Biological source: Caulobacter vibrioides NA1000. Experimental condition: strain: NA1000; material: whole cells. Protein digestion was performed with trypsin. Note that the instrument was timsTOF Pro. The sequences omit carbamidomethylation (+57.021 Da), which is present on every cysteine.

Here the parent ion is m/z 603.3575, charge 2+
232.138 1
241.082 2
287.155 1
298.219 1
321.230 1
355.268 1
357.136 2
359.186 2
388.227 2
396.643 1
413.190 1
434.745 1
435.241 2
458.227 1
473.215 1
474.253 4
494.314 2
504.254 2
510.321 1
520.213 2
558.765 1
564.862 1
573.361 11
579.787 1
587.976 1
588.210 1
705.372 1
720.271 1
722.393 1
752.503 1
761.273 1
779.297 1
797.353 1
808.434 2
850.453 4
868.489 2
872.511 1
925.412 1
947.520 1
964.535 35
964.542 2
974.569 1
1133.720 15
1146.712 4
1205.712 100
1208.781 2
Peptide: KLPPGVRPEGR
Confidence: tentative
Observed mass: 1204.700 Da
Peak identities:
- y2, 232.138
- b3-H2O, 321.230
- y9-NH3^2, 474.253
- y8-NH3, 850.453
- y9-NH3, 947.520
- y9, 964.535
- b9, 974.569
- prec, 1205.712